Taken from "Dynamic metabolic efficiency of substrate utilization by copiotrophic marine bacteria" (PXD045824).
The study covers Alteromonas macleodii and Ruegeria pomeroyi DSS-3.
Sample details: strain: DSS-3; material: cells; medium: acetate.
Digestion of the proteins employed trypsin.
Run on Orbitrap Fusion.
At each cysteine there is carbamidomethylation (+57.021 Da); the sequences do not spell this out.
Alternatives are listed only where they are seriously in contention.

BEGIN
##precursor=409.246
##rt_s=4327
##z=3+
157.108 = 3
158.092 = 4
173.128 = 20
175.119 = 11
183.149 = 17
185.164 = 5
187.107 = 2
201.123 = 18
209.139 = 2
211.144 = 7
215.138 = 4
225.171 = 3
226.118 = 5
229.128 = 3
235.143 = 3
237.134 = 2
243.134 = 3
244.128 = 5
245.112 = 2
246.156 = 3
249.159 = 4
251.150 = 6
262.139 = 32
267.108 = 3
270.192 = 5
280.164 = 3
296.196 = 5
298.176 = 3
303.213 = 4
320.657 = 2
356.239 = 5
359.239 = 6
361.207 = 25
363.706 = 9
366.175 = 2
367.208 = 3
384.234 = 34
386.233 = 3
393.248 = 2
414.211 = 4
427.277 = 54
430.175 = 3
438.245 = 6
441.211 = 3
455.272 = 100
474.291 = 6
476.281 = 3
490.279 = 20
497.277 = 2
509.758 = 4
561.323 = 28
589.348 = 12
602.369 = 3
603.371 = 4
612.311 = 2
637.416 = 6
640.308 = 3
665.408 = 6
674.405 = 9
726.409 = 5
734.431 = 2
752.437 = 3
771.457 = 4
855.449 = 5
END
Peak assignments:
- LS-CO internal, 173.13
- LS internal, 201.12
- y2-H2O, 244.13
- y2-NH3, 245.11
- y2, 262.14
- b2, 270.19
- PLS-H2O internal, 280.16
- PLS internal, 298.18
- a3, 356.24
- y3, 361.21
- b3-NH3, 367.21
- b3, 384.23
- y7++, 386.23
- a4, 427.28
- b4-NH3, 438.25
- b4, 455.27
- y4, 474.29
- y5, 561.32
- a6, 637.42
- b6, 665.41
- y6, 674.41
- b7-H2O, 734.43
- b7, 752.44
- y7, 771.46
Candidate sequences:
- RINAPLSIVDK - almost certain
PTMs: none | Chemical formula: C54H96N16O16 | Calculated monoisotopic mass: 1224.7190 Da | Matched intensity: 66% | Bonds covered: 8 of 10 | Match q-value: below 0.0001 | Protein's organism: Ruegeria pomeroyi | Neutral mass: 1224.716 Da | Residues whose order the peaks leave open: R1-I2, D10-K11
Likely co-fragmented peptide: PLYEHVMIAR (3+, m/z 410.22): y1 175.12, b2 211.14, y2 246.16, y3 359.24, y4 490.28, y5 589.35, b5 640.31, y6 726.41, y7 855.45